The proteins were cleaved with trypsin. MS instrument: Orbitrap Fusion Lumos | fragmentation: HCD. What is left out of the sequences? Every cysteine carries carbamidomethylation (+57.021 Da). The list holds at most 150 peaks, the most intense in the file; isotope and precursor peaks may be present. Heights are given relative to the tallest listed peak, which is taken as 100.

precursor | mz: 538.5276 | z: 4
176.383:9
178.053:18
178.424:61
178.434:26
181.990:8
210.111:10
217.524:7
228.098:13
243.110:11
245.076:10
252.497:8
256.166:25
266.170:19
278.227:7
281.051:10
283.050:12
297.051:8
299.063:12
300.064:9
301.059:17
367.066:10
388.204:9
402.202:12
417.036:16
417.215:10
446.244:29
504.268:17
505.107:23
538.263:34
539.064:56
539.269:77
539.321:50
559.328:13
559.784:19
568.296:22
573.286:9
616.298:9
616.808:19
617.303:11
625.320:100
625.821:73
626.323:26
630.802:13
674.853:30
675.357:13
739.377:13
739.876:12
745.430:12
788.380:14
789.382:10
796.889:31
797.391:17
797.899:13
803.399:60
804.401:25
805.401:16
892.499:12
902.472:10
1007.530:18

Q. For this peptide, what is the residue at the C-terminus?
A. Lysine, i.e. K.

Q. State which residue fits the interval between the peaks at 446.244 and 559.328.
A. Measured gap 113.084 versus residue mass 113.084: a match to leucine or isoleucine (L/I).

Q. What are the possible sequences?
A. M[Oxidation]KGLIDEVNQDFTNRINK
Confidence in the match: secure

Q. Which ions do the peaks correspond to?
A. 625.320 is y10(2+), 625.821 is y10(2+) isotope, 803.399 is b7, 796.889 is y13(2+), 674.853 is y11(2+), 446.244 is b4, 626.323 is y10(2+) 2nd isotope, 804.401 is b7 isotope, 568.296 is y9(2+), 616.808 is y10-NH3(2+), 559.784 is y9-NH3(2+), 1007.530 is y8, 797.391 is y13(2+) isotope, 504.268 is y8(2+), 805.401 is b7 2nd isotope, 788.380 is y13-NH3(2+), 559.328 is b5, 675.357 is y11(2+) isotope, 797.899 is y13(2+) 2nd isotope, 739.377 is y12(2+), 745.430 is y6, 739.876 is y12(2+) isotope, 892.499 is y7, 402.202 is b7(2+), 243.110 is internal NQ, 417.215 is y10(3+), 245.076 is internal DE, 902.472 is b8

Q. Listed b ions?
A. b4, b5, b7 and b8.

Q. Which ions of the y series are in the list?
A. y6, y7, y8, y9, y10, y11, y12 and y13.

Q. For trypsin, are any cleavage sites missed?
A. 2 in total, after K2 and R15.

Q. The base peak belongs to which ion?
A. The peak at m/z 625.320 comes from y10(2+), that is, the last 10 residues (NQDFTNRINK), charge 2+.